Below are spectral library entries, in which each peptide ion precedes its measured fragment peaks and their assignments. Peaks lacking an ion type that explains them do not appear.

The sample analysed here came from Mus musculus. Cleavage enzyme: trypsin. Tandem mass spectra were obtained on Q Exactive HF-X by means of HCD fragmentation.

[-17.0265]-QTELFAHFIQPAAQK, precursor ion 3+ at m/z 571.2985
120.081;36.60 <Imm-F>, 129.102;21.90 <y1-H2O+>, 147.113;17.20 <y1+>, 185.092;13.81 <a2+>, 195.076;13.17 <b2-H2O+>
209.104;34.57 <AH internal>, 213.087;19.82 <b2+>, 240.134;18.44 <PAA internal>, 257.163;15.12 <y2-H2O+>, 258.143;17.74 <y2-NH3+>
285.134;11.51 <HF internal>, 324.119;23.27 <b3-H2O+>, 342.130;41.97 <b3+>, 346.208;19.35 <y3+>, 356.172;43.14 <FAH internal>
368.193;16.63 <QPAA internal>, 417.246;11.68 <y4+>, 427.220;13.79 <a4+>, 455.213;22.40 <b4+>, 469.256;7.00 <LFAH internal>
514.299;100.00 <y5+>, 520.289;24.95 <y9++>, 625.332;23.45 <y6-NH3+>, 629.341;18.18 <y11++>, 642.355;10.08 <y6+>
755.443;17.07 <y7+>, 782.382;3.70 <a7+>, 810.379;19.71 <b7+>, 885.482;5.45 <y8-NH3+>, 902.508;27.49 <y8+>
929.453;5.16 <a8+>, 957.446;20.92 <b8+>, 1042.537;1.15 <a9+>, 1070.532;11.49 <b9+>, 1110.607;1.31 <y10+>
1198.578;2.41 <b10+>
Confidence in the match: 99%

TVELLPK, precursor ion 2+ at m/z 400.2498
70.066;17.40 <Imm-P>, 72.081;100.00 <Imm-V>, 74.061;5.19 <a1+>, 84.045;4.87 <Imm-E-H2O>, 84.081;10.39 <Imm-K-NH3>
86.097;37.43 <Imm-L/I>, 129.102;39.26 <y1-H2O+>, 147.113;10.05 <y1+>, 173.128;40.23 <a2+>, 201.123;7.08 <b2+>
215.139;3.31 <EL-CO internal>, 226.155;4.26 <y2-H2O+>, 243.133;3.31 <EL internal>, 244.165;28.71 <y2+>, 357.251;1.89 <y3+>
470.335;1.42 <y4+>, 581.367;1.55 <y5-H2O+>, 599.375;5.65 <y5+>
Confidence in the match: 99%

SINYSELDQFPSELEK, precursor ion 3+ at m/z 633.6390
136.076;23.18 <Imm-Y>, 147.113;15.91 <y1+>, 173.129;61.57 <a2+>, 201.123;27.73 <b2+>, 217.082;11.71 <SE internal>
229.118;17.09 <LD internal>, 250.119;15.65 <NY-CO internal>, 278.114;12.40 <NY internal>, 314.135;12.20 <PSE internal>, 315.167;16.14 <b3+>
330.168;6.31 <SEL internal>, 351.687;20.86 <y6++>, 389.240;9.19 <y3+>, 445.192;5.52 <SELD internal>, 478.231;6.23 <b4+>
494.184;3.26 <NYSE internal>, 518.284;4.39 <y4+>, 556.260;9.47 <PSELE internal>, 605.307;13.98 <y5+>, 702.367;100.00 <y6+>
784.357;16.33 <y13-NH3++>, 849.435;19.81 <y7+>, 960.467;7.64 <y8-NH3+>, 1092.518;6.94 <y9+>, 1205.615;3.10 <y10+>
1334.635;1.06 <y11+>, 1421.676;2.12 <y12+>
Confidence in the match: 99%